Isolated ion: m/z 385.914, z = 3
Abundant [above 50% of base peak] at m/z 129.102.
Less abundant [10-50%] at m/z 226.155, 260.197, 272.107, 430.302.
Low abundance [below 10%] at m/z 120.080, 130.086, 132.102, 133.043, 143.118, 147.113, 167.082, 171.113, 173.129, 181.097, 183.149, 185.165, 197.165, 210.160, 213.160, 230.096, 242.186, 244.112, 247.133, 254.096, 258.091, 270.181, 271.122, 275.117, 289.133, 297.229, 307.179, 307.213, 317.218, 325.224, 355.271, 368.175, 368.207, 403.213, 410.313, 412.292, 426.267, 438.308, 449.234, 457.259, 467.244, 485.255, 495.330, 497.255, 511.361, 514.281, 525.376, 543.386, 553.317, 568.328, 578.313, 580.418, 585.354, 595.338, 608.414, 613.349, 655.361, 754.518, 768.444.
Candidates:
  KC[+57.0215]PKVIGIKL 99%
Formula: C53H98N14O12S; Theoretical neutral mass: 1154.7209 Da; Explained intensity: 36%; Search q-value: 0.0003; Protein match: Probable aconitate hydratase, mitochondrial (aco-2, P34455); Precursor neutral mass: 1154.720 Da; Order not shown by the fragments: K1-C2, P3-K4, G7-I8
Peaks accounted for: y2 260.20; y4 430.30; b2-NH3 272.11; b2 289.13; y1 132.10; internal-C[+57.0215]PKV 485.26; y5 543.39; internal-PKV 325.22; internal-VIG 270.18; a5 585.35; b2-H2O 271.12; b5-H2O 595.34; y2-H2O 242.19; b4 514.28; internal-PKVIGI 608.41; y4-H2O 412.29; imm C(cam) 133.04; b3-H2O 368.18; internal-PKVIG 495.33; y3-H2O 355.27; b5^2 307.18; internal-PKVI 438.31; b4-NH3 497.26; b5 613.35

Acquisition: The analysed material came from Caenorhabditis elegans. The sample: strain: syp-4::ha(ie29); gfp::cosa-1(meIs8); genotype: HA-tagged SYP-4, GFP-tagged COSA-1; material: meiotic nuclei from germline; time: young adult (48 hours after L1); medium: peptone-enriched nematode growth medium with E. coli OP50; treatment: bait: anti-HA antibody (SYP-4::HA); extract: anti-HA immunoprecipitation, in-gel digestion. The proteins had been digested by chymotrypsin.